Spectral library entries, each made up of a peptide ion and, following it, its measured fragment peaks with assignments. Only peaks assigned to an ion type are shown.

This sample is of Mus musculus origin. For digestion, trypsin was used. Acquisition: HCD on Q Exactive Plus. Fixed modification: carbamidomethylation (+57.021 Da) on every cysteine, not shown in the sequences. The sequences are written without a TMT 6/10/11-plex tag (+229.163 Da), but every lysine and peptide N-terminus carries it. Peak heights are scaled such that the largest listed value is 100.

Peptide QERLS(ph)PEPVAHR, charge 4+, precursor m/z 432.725
102.055	17	imm. E
110.071	44	imm. H
175.119	66	y1
230.170	40	intact tag
312.177	20	y2
322.188	20	b3++
366.189	13	y3-NH3
383.215	85	y3
413.241	100	b5-H3PO4++
461.768	35	b6-H3PO4++
482.284	23	y4
526.290	49	b7-H3PO4++
575.276	33	b7++
579.336	36	y5
Est. probability: 99%

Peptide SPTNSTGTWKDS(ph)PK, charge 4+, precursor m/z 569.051
159.092	28	imm. W
230.170	65	intact tag
237.168	14	y2++
317.202	49	b1
329.192	11	y4-H3PO4++
376.276	38	y1
473.330	100	y2
497.292	23	b3-H2O
507.822	38	y5-H3PO4++
515.303	48	b3
556.811	13	y5++
600.861	31	y6-H3PO4++
629.345	52	b4
649.850	16	y6++
651.386	18	y7-H3PO4++
657.378	23	y4-H3PO4
679.895	63	y8-H3PO4++
688.384	8	a5
698.366	20	b5-H2O
700.373	9	y7++
716.375	17	b5
719.882	10	y8-H2O++
728.884	22	y8++
730.417	16	y9-H3PO4++
Est. probability: 99%

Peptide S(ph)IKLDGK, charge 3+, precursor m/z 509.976
230.170	29	intact tag
376.275	3	y1
397.168	6	b1
433.297	25	y2
477.316	100	precursor-H3PO4+++
499.326	14	b5-H3PO4++
503.971	7	precursor-H2O+++
548.319	10	y3
566.378	9	y6++
661.408	6	y4
Est. probability: 98%